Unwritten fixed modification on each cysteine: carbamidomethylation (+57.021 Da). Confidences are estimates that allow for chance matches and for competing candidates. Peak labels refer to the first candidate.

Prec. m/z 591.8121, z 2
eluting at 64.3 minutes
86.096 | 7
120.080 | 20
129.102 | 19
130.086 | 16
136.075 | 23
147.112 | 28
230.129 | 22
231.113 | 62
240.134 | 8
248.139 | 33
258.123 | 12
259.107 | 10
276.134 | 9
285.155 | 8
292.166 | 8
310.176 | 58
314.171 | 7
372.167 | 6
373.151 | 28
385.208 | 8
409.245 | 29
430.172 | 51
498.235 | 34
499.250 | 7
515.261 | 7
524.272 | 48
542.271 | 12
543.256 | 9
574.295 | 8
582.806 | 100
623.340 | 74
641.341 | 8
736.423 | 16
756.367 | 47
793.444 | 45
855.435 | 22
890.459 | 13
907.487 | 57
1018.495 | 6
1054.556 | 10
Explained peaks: 147.112 -> y1 +K, 310.176 -> y2 +Y, 409.245 -> y3 +V, 524.272 -> y4 +D, 623.340 -> y5 +V, 736.423 -> y6 +L, 793.444 -> y7 +G, 907.487 -> y8 +N, 1054.556 -> y9 +F, 276.134 -> b2 +QF, 129.102 -> y1-H2O, 130.086 -> y1-NH3, 292.166 -> y2-H2O, 890.459 -> y8-NH3, 258.123 -> b2-H2O, 259.107 -> b2-NH3, 372.167 -> b3-H2O, 373.151 -> b3-NH3, 430.172 -> b4-NH3, 542.271 -> b5-H2O, 543.256 -> b5-NH3, 641.341 -> b6-H2O, 756.367 -> b7-H2O, 855.435 -> b8-H2O, 1018.495 -> b9-H2O, 248.139 -> a2, 582.806 -> p-H2O++, 285.155 -> int. NGL, 314.171 -> int. VDV, 385.208 -> int. GLVD, 86.096 -> Imm-L/I, 120.080 -> Imm-F, 136.075 -> Imm-Y
Rank 1: QFNGLVDVYK - 99%
Error: +1.3 ppm
Backbone bonds with an ion: 9 of 9
Source protein: ADP/ATP translocase (KIW84_055775, A0A9D5AIV8)
Position in protein: 227-236
Measured neutral mass: 1181.610 Da

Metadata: Organism of origin: Lathyrus oleraceus. Conditions of this sample: material: chloroplast membrane fraction; extract: sucrose gradient membrane fraction, in-gel tryptic digest. Protease: trypsin. MS/MS acquired on Orbitrap Eclipse.